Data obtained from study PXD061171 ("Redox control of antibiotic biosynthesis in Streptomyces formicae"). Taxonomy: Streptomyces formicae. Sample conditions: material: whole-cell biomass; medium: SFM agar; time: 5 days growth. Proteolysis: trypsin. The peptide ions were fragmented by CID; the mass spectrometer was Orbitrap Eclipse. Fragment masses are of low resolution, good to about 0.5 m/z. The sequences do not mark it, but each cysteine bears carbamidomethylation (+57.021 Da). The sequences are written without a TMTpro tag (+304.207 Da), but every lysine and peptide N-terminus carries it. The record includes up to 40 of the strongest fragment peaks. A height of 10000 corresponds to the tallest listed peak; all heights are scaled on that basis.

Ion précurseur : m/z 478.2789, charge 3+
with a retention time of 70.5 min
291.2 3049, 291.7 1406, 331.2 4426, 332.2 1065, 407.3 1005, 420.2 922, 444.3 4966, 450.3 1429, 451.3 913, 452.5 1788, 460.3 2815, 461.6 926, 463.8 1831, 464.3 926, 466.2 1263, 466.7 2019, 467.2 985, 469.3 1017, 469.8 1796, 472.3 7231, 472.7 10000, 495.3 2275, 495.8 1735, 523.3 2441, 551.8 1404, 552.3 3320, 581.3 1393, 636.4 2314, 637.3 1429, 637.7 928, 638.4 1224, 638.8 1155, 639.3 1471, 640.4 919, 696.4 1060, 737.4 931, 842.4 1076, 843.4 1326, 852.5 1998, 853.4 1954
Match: AFLTDHLVGR (99%)
Modified residues: only the fixed ones
Elemental formula: C59[13C]7H106N16[15N]2O17
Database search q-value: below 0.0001
From protein: Formamidopyrimidine-DNA glycosylase (KY5_7403, A0A291QL44)
Precursor neutral mass: 1431.815 Da
What each peak is:
- 331.2: y3
- 444.3: y4
- 291.2: y5++
- 696.4: y6
- 523.3: b2
- 636.4: b3
- 737.4: b4
- 852.5: b5
- 551.8: b7++
- 495.3: b6++ or a2
- 472.3: prec-H2O+++